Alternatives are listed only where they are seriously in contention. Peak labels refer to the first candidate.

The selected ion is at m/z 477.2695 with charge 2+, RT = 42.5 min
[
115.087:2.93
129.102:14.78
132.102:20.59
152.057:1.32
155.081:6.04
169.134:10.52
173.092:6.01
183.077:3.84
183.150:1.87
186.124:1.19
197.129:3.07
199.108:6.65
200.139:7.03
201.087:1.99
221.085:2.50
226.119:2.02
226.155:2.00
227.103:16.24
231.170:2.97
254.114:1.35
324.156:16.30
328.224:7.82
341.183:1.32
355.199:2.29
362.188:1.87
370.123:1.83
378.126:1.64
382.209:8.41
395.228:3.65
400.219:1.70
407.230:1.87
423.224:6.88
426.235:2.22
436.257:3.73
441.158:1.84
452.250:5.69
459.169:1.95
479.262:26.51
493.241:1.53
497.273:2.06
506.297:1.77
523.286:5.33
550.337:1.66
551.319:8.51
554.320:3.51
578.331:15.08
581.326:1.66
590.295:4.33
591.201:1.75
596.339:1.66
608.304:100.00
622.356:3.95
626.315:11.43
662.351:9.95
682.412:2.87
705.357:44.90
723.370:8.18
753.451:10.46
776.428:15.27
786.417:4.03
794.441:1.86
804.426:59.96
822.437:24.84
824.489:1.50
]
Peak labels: 132.102: y1 | 231.170: y2 | 328.224: y3 | 554.320: y5 | 682.412: y6 | 753.451: y7 | 824.489: y8 | 201.087: b2 | 400.219: b4 | 497.273: b5 | 626.315: b6 | 723.370: b7 | 362.188: b7++ | 822.437: b8 | 183.077: b2-H2O | 254.114: b3-H2O | 382.209: b4-H2O | 479.262: b5-H2O | 608.304: b6-H2O | 705.357: b7-H2O | 804.426: b8-H2O | 173.092: a2 | 794.441: a8 | 169.134: internal-PV-CO | 197.129: internal-PV | 199.108: internal-PE-CO | 200.139: internal-AK | 226.155: internal-KP | 227.103: internal-PE | 324.156: internal-PEP | 355.199: internal-KPE | 423.224: internal-PEPV | 426.235: internal-AKPE | 452.250: internal-KPEP
Sequence: EAAKPEPVI (confidence 99%)
Modifications: none | Molecular formula: C43H72N10O14 | Calculated monoisotopic mass: 952.5229 Da | Explained intensity: 77% | Bonds covered: 8 of 8 | Protein's organism: Homo sapiens | Residues the ladder does not order: none

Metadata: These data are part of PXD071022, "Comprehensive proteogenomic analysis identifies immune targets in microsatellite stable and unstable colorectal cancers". Sample species: Homo sapiens. The sample: material: primary tumor tissue (rectum); clinical group: rectum adenocarcinoma; extract: HLA class I peptides (W6/32 immunoprecipitation). Protease digestion: not performed. Recorded on Orbitrap Ascend.